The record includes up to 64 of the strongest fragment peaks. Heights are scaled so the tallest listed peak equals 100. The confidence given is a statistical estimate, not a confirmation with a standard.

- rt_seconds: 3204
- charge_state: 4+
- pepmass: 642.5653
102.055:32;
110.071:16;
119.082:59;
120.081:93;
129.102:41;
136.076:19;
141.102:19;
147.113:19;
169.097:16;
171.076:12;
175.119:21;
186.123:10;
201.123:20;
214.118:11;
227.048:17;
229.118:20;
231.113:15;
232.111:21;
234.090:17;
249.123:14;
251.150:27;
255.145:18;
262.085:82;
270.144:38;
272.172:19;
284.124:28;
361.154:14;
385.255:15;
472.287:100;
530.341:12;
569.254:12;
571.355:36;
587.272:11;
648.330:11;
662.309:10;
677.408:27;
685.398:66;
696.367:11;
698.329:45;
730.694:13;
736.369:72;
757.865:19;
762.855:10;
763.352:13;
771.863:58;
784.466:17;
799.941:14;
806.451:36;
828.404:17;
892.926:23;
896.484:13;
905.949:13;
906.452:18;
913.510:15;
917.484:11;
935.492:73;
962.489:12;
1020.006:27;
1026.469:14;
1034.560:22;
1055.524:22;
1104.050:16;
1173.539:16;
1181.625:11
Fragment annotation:
- y1 +K, 147.113
- y4 +NRL, 530.341
- y5 +F, 677.408
- y6 +E, 806.451
- y7 +E, 935.492
- y8 +V, 1034.560
- y9 +F, 1181.625
- y14(2+), 905.949
- y15(2+) +I, 962.489
- y16(2+) +D, 1020.006
- y17(2+) +A, 1055.524
- y18(2+) +P, 1104.050
- y18(3+), 736.369
- b2 +TC[Carbamidomethyl], 262.085
- b3 +V, 361.154
- y1-H2O, 129.102
- y7-H2O, 917.484
- a2, 234.090
- int. PAD, 284.124
- imm. E, 102.055
- imm. F, 120.081
- y14(2+) M+1, 906.452
Leading candidate: TC[Carbamidomethyl]VPADINKEEEFVEEFNRLK
Assignment confidence: very high
Chemical formula: C112H175N29O38S; Theoretical neutral mass: 2566.2374 Da; Precursor error: -2.0 ppm; Matched intensity: 42%; Cleavages seen: 13 of 20; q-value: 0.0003; Protein match: E3 ubiquitin-protein ligase XIAP (XIAP, P98170); Neutral mass: 2566.232 Da

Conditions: Taxonomy: Homo sapiens. Recorded for this sample: material: right atrium biopsy; clinical group: mitral valve regurgitation; fraction: 4. Digestion protease: trypsin. The mass spectrometer used was Q Exactive, with HCD as the fragmentation method.